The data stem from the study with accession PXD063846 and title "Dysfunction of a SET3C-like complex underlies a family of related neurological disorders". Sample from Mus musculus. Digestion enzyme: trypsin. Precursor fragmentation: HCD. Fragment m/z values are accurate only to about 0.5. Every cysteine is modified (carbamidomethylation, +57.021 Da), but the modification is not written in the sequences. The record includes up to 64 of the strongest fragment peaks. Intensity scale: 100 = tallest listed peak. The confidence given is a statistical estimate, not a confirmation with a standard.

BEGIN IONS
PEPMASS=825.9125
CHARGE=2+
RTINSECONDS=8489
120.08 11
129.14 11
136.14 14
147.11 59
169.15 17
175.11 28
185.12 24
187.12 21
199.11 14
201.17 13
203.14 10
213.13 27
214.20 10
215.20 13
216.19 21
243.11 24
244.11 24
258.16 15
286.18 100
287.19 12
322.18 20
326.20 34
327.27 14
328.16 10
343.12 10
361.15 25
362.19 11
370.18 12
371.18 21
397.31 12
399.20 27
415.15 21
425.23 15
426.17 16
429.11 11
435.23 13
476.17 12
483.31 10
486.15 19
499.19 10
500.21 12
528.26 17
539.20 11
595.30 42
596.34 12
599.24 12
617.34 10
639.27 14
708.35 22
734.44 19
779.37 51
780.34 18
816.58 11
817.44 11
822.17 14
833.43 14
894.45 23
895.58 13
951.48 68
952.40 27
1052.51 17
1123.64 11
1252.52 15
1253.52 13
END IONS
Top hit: ADVIQ[Deamidated]ATGDAICIFR
ID confidence: 0.99
Mods: deamidation on Q5
Formula: C71H115N19O24S
Precursor mass error: +1.3 ppm
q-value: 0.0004
Protein match: FACT complex subunit SSRP1 (Ssrp1, Q08943)
Taxon: Mus musculus
Measured neutral mass: 1649.810 Da
Residues whose order the peaks leave open: A1-D2
Annotation: 120.08 = imm. F; 169.15 = b2-H2O; 175.11 = y1; 187.12 = b2; 258.16 = a3; 286.18 = b3; 322.18 = y2; 371.18 = a4; 399.20 = b4; 435.23 = y3; 500.21 = a5; 528.26 = b5; 595.30 = y4; 596.34 = y4 isotope; 599.24 = b6; 708.35 = y5; 779.37 = y6; 780.34 = y6 isotope; 894.45 = y7; 895.58 = y7 isotope; 951.48 = y8; 952.40 = y8 isotope; 1052.51 = y9; 1123.64 = y10; 1252.52 = y11; 1253.52 = y11 isotope